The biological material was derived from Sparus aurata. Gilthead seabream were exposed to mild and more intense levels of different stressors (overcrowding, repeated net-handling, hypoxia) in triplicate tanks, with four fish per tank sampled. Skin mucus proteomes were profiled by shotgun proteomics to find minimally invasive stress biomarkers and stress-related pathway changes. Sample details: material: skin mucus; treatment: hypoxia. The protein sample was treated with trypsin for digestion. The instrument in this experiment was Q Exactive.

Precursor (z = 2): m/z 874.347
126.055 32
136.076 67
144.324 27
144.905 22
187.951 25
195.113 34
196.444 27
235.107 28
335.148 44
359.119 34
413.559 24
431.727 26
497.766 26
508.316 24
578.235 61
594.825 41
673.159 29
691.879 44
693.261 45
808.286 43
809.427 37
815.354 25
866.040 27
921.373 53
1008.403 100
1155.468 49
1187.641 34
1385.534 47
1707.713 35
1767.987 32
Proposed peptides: {"YAQDDFSLDDNEC[Carbamidomethyl]R": "confident, 99%"}
Modifications: carbamidomethylation on C13; Chemical formula: C71H102N20O30S; Theoretical neutral mass: 1746.6791 Da; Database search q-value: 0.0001; Neutral mass: 1746.679 Da; Order not fixed by the main ion series: Y1-A2, N11-E12, C13-R14
What each peak is: 136.076 imm Y, 235.107 b(2), 335.148 y(2), 359.119 int(QDD), 578.235 y(4), 693.261 y(5), 808.286 y(6), 921.373 y(7), 1008.403 y(8), 1155.468 y(9), 1385.534 y(11)